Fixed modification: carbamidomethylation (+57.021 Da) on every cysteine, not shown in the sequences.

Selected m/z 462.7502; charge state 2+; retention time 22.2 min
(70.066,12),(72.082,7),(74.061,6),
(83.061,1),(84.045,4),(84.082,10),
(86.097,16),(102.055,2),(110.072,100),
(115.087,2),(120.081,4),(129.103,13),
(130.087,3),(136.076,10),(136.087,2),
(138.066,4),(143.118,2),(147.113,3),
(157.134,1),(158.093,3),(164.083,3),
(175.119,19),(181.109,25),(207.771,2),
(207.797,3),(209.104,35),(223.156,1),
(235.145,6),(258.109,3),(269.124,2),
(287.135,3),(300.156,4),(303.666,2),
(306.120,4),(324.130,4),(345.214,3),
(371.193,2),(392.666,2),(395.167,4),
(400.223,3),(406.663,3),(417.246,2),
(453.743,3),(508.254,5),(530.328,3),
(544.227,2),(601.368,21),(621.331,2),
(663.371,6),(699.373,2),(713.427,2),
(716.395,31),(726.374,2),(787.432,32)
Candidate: HADALIER - 0.99
Modified residues: none; Formula: C39H65N13O13; Calculated monoisotopic mass: 923.4825 Da; Matched intensity: 73%; Bonds covered: 7 of 7; Neutral mass: 923.486 Da; Residues the ladder does not order: none
Annotated peaks: imm. E-18 84.045, imm. L/I 86.097, imm. E 102.055, imm. H 110.072, y1-17 158.093, y1 175.119, a2 181.109, b2 209.104, int ADA 258.109, y2-17 287.135, int DAL 300.156, b3-18 306.120, b3 324.130, int ADAL 371.193, b4 395.167, y3-17 400.223, y3 417.246, precursor-18^2+ 453.743, b5 508.254, y4 530.328, y5 601.368, b6 621.331, y6-17 699.373, y6 716.395, y7 787.432

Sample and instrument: The biological source of the sample is Burkholderia sp. H5.7(2011). Sample details: strain: SRS-46; genome: SAMN08567954; material: cells; treatment: uranyl nitrate; dose: 1000 µM uranium; time: 1 day; medium: 4 M medium with 0.04% yeast extract. The protease here was trypsin. Data acquired on Q Exactive.